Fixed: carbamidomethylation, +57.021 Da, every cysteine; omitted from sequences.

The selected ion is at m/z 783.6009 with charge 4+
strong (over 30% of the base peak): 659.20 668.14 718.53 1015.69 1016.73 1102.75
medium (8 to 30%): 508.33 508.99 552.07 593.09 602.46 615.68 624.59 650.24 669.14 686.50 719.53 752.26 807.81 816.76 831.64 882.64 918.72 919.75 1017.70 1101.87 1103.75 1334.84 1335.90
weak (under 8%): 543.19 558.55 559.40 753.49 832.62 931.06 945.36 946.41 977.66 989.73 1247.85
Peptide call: EESPMDVDQPSPSAQDTQSIASDGTPQGEK
How sure: 45%
Precursor neutral mass: 3130.374 Da
Annotated peaks: 558.55 (y5), 918.72 (y9), 989.73 (y10), 1102.75 (y11), 552.07 (y11++), 1015.69 (b19++), 831.64 (y8 or y16++), 919.75 (y9 M+1), 1103.75 (y11 M+1)

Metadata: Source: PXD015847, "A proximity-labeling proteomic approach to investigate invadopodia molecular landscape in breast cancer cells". Sample origin: Homo sapiens. Recorded for this sample: strain: MDA-MB-231; material: cells; extract: avidin pulldown of biotinylated proteins. Proteolysis: trypsin. These spectra were measured on LTQ Orbitrap Velos. Low-resolution MS/MS; allow 0.5 m/z on fragment masses.